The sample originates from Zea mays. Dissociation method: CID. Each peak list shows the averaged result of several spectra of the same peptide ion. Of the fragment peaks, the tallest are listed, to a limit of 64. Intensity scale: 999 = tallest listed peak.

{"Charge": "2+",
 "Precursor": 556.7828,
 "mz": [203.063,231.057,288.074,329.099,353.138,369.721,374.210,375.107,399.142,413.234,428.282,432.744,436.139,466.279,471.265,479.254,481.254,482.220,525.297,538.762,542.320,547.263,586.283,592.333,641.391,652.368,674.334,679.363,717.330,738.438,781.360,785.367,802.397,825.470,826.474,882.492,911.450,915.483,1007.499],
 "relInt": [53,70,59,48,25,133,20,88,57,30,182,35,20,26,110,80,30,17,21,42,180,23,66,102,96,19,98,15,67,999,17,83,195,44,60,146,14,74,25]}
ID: DDGSPVNPAIK
Confidence in the match: very high
Modifications: none | Chemical formula: C47H77N13O18 | Explained intensity: 67% | Cleavages seen: 6 of 10 | Order taken from the database: P8-K11
Annotation: a2 203.063 | b2 231.057 | b3 288.074 | y7^2 369.721 | b4 375.107 | y8^2 413.234 | y4 428.282 | y9-H2O^2 432.744 | internal PVNPA 479.254 | y5-NH3 525.297 | y5 542.320 | internal PVNPAI 592.333 | y6 641.391 | y7 738.438 | y8 825.470 | y9 882.492